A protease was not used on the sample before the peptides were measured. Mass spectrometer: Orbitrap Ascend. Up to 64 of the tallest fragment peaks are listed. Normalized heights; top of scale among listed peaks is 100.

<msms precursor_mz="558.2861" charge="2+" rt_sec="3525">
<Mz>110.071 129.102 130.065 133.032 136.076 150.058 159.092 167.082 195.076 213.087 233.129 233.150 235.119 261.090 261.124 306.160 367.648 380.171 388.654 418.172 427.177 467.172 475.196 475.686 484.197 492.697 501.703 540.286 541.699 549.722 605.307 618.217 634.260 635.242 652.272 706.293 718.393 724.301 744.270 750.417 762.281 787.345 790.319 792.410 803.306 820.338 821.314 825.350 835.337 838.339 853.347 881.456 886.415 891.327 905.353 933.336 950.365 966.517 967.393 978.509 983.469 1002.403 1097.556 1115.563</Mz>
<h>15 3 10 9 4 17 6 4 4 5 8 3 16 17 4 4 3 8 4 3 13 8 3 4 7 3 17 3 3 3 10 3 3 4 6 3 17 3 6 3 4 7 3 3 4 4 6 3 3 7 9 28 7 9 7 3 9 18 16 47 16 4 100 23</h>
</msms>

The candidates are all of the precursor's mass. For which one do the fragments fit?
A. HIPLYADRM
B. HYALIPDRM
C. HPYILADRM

Chosen: C (HPYILADRM). Matched b and y ions per candidate: 4 for A, 4 for B and 8 for C.

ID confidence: 99%
Interpreted peaks: 150.058 is y1 | 306.160 is y2 | 605.307 is y5 | 718.393 is y6 | 881.456 is y7 | 978.509 is y8 | 235.119 is b2 | 966.517 is b8 | 475.196 is y4-NH3 | 380.171 is b3-H2O | 792.410 is b7-H2O | 1115.563 is precursor | 110.071 is Imm-H | 136.076 is Imm-Y